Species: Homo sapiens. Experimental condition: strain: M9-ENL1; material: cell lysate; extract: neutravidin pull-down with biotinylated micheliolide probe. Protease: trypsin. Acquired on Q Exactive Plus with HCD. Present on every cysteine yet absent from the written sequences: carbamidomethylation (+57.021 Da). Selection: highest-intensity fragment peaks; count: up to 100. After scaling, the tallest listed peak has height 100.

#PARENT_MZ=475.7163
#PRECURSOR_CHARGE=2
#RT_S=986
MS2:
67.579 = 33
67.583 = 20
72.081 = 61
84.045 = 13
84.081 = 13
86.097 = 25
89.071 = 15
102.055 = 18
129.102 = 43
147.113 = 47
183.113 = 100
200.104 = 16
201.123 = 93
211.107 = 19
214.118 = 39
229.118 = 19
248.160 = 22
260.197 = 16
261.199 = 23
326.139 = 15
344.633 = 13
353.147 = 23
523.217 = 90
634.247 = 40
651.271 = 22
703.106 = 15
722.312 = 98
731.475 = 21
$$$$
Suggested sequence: EVAQDCTK 99%
Elemental formula: C37H63N11O16S | Monoisotopic mass: 949.4175 Da | Precursor error: +0.6 ppm | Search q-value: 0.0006 | From protein: Mitochondrial import receptor subunit TOM70 (TOMM70, O94826) | Location: 171-178 | Measured neutral mass: 949.418 Da | Stretches of unproven order: E1-V2, D5-C6
Interpreted peaks: 722.312 y6, 201.123 a2, 523.217 y4, 72.081 imm. V, 147.113 y1, 129.102 y1-H2O, 634.247 y5-NH3, 353.147 y6-NH3(2+), 248.160 y2, 651.271 y5, 229.118 b2, 211.107 b2-H2O, 102.055 a1, 200.104 AQ internal, 326.139 y5(2+), 84.045 imm. E-H2O, 84.081 imm. K-NH3